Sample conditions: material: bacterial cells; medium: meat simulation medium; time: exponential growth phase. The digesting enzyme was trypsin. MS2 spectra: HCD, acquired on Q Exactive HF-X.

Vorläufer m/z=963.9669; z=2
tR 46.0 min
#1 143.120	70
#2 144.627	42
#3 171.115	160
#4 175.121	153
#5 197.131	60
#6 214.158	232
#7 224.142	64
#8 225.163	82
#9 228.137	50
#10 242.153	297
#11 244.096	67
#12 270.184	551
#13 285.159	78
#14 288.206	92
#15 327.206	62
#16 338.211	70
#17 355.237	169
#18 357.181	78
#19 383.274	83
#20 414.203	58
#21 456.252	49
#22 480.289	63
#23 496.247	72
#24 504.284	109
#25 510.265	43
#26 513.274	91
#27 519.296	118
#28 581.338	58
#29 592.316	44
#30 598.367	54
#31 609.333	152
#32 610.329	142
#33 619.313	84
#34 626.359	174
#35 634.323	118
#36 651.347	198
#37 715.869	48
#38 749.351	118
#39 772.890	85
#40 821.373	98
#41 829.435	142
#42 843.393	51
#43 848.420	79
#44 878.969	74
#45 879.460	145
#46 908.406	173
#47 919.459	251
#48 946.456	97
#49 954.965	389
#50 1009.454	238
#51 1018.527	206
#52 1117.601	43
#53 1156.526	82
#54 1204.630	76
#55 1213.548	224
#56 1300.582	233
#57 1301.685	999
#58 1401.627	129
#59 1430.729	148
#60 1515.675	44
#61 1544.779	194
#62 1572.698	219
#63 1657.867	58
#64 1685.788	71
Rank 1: QLIGNTSGFTSSDDSELR
Assignment confidence: 0.99
Elemental formula: C79H127N23O33; Error: +11.7 ppm; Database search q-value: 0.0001; From protein: Na+/H+ antiporter (C122C_0516, A0A9Q3SZR2); Taxon: Leuconostoc gasicomitatum; Observed mass: 1925.919 Da; Order not fixed by the main ion series: Q1-L2, S12-D13, S15-E16
Peaks accounted for: 175.12 y1+, 214.16 a2+, 224.14 b2-H2O+, 242.15 b2+, 285.16 int(IGN), 288.21 y2+, 338.21 b3-NH3+, 355.24 b3+, 504.28 y4+, 610.33 b6-NH3+, 619.31 y5+, 821.37 y7+, 843.39 y16++, 908.41 y8+, 954.97 p-H2O++, 1009.45 y9+, 1156.53 y10+, 1213.55 y11+, 1300.58 y12+, 1401.63 y13+, 1515.68 y14+, 1572.70 y15+, 1685.79 y16+
Likely interfering peptide: GIVLNEPSVVAVDDKTDR (2+), giving 171.12 b2+, 270.18 b3+, 519.30 y4+, 626.36 b6+, 634.32 y5+, 749.35 y6+, 848.42 y7+, 919.46 y8+, 1018.53 y9+, 1117.60 y10+, 1204.63 y11+, 1301.69 y12+, 1430.73 y13+, 1544.78 y14+, 1657.87 y15+